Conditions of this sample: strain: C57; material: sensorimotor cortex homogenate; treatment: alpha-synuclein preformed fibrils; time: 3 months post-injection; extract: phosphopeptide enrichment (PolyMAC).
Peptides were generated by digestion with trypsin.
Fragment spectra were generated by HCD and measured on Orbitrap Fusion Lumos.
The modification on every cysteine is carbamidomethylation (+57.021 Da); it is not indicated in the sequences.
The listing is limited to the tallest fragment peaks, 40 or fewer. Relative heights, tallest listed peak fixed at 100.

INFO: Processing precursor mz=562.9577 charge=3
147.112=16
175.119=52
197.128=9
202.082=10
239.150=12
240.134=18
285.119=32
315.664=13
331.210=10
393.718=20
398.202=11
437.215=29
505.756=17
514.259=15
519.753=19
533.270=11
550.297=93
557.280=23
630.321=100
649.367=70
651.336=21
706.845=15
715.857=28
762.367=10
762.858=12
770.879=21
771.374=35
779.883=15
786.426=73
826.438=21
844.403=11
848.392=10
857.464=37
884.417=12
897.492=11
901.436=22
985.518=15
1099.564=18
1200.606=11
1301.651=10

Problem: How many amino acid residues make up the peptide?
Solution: 14 residues long.

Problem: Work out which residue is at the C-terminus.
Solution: That is arginine (R).

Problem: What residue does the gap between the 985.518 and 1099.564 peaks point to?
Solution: The peaks are 114.046 apart, matching asparagine (N) with residue mass 114.043.

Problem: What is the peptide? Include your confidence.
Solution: KQETTNQAHVLFDR
Match probability: 99%

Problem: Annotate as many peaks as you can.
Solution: 175.119 is y1 +R | 437.215 is y3 +FD | 550.297 is y4 +L | 649.367 is y5 +V | 786.426 is y6 +H | 393.718 is y6++ | 857.464 is y7 +A | 985.518 is y8 +Q | 1099.564 is y9 +N | 1200.606 is y10 +T | 1301.651 is y11 +T | 651.336 is y11++ | 715.857 is y12++ +E | 779.883 is y13++ +Q | 901.436 is b8 | 519.753 is b9++ +H | 533.270 is y4-NH3 | 706.845 is y12-H2O++ | 770.879 is y13-H2O++ | 771.374 is y13-NH3++ | 239.150 is b2-H2O | 240.134 is b2-NH3 | 884.417 is b8-NH3 | 557.280 is p-NH3+++